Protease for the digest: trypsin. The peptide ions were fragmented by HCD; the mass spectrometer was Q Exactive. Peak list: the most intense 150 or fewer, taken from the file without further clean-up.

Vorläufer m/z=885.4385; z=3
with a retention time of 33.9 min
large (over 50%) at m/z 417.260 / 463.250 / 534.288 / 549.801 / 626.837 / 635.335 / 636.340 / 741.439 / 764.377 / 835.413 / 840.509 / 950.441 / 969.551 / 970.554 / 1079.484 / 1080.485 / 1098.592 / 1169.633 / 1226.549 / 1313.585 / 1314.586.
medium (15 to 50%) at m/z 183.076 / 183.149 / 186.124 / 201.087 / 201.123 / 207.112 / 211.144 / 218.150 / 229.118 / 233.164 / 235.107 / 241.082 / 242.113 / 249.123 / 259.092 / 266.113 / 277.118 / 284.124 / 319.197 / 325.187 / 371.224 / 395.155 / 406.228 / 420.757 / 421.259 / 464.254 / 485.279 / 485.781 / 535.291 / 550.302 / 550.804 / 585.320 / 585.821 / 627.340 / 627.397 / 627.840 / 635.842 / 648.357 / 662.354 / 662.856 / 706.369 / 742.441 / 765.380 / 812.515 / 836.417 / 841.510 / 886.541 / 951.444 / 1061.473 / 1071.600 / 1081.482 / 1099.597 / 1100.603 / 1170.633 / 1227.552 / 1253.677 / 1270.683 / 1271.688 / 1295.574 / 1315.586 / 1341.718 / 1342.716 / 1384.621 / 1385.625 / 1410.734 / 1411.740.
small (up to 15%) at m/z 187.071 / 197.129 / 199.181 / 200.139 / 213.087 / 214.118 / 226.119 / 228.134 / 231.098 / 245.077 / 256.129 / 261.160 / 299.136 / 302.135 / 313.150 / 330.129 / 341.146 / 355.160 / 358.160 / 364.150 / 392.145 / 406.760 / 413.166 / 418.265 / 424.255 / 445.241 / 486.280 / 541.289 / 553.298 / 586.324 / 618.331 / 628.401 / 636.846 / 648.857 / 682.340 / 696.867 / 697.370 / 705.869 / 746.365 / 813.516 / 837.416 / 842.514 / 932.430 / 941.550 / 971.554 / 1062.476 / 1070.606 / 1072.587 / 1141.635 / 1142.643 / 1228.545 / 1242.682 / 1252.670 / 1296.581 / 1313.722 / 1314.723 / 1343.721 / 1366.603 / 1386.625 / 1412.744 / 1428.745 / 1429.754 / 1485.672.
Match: FLRPINVEEATASFEDAETAGSTAK
Confidence: 99%
Other contenders: none found
Mods: none
Precursor error: +2.5 ppm
Matched intensity: 91%
Backbone bonds with an ion: 22 of 24
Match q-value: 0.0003
Neutral mass: 2653.294 Da
Stretches of unproven order: P4-I5, A24-K25
Identified fragments: 218.150 -> y2 +AK, 319.197 -> y3 +T, 406.228 -> y4 +S, 463.250 -> y5 +G, 534.288 -> y6 +A, 635.335 -> y7 +T, 764.377 -> y8 +E, 835.413 -> y9 +A, 950.441 -> y10 +D, 1079.484 -> y11 +E, 1226.549 -> y12 +F, 1313.585 -> y13 +S, 1384.621 -> y14 +A, 1485.672 -> y15 +T, 836.417 -> y24+++, 261.160 -> b2 +FL, 417.260 -> b3 +R, 627.397 -> b5 +PI, 741.439 -> b6 +N, 371.224 -> b6++, 840.509 -> b7 +V, 420.757 -> b7++, 969.551 -> b8 +E, 485.279 -> b8++, 1098.592 -> b9 +E, 549.801 -> b9++, 1169.633 -> b10 +A, 585.320 -> b10++, 1270.683 -> b11 +T, 1341.718 -> b12 +A, 1428.745 -> b13 +S, 200.139 -> y2-H2O, 201.123 -> y2-NH3, 445.241 -> y5-H2O, 746.365 -> y8-H2O, 932.430 -> y10-H2O, 1061.473 -> y11-H2O, 1295.574 -> y13-H2O, 1366.603 -> y14-H2O, 541.289 -> b9-NH3++, 1252.670 -> b11-H2O, 626.837 -> b11-H2O++, 662.354 -> b12-H2O++, 1410.734 -> b13-H2O, 705.869 -> b13-H2O++, 706.369 -> b13-NH3++, 233.164 -> a2, 812.515 -> a7, 941.550 -> a8, 1141.635 -> a10, 1242.682 -> a11, 1313.722 -> a12, 183.076 -> int EA-H2O, 183.149 -> int PI-CO, 186.124 -> int NV-CO, 187.071 -> int DA, 201.087 -> int EA, 207.112 -> int SF-CO, 211.144 -> int PI, 213.087 -> int ET-H2O, 214.118 -> int NV, 228.134 -> int IN, 229.118 -> int VE, 231.098 -> int ET, 235.107 -> int SF, 241.082 -> int EE-H2O, 245.077 -> int ED, 249.123 -> int FE-CO, 259.092 -> int EE, 277.118 -> int FE, 284.124 -> int EAT-H2O, 302.135 -> int EAT, 325.187 -> int PIN, 330.129 -> int EEA, 358.160 -> int VEE, 364.150 -> int SFE, 392.145 -> int FED, 424.255 -> int PINV, 553.298 -> int PINVE, 682.340 -> int PINVEE, 418.265 -> b3 isotope, 421.259 -> b7++ isotope, 464.254 -> y5 isotope, 485.781 -> b8++ isotope, 486.280 -> b8++ 2nd isotope, 535.291 -> y6 isotope, 550.302 -> b9++ isotope, 550.804 -> b9++ 2nd isotope, 585.821 -> b10++ isotope, 586.324 -> b10++ 2nd isotope, 627.340 -> b11-H2O++ isotope, 627.840 -> b11-H2O++ 2nd isotope, 628.401 -> b5 isotope, 636.340 -> y7 isotope, 662.856 -> b12-H2O++ isotope, 742.441 -> b6 isotope, 765.380 -> y8 isotope, 813.516 -> a7 isotope, 841.510 -> b7 isotope, 842.514 -> b7 2nd isotope, 951.444 -> y10 isotope, 970.554 -> b8 isotope, 971.554 -> b8 2nd isotope, 1062.476 -> y11-H2O isotope, 1080.485 -> y11 isotope, 1081.482 -> y11 2nd isotope, 1099.597 -> b9 isotope, 1100.603 -> b9 2nd isotope, 1142.643 -> a10 isotope, 1170.633 -> b10 isotope, 1227.552 -> y12 isotope, 1228.545 -> y12 2nd isotope, 1253.677 -> b11-H2O isotope, 1271.688 -> b11 isotope, 1296.581 -> y13-H2O isotope, 1314.586 -> y13 isotope, 1314.723 -> a12 isotope, 1315.586 -> y13 2nd isotope, 1342.716 -> b12 isotope, 1343.721 -> b12 2nd isotope, 1385.625 -> y14 isotope, 1386.625 -> y14 2nd isotope, 1411.740 -> b13-H2O isotope, 1412.744 -> b13-H2O 2nd isotope, 1429.754 -> b13 isotope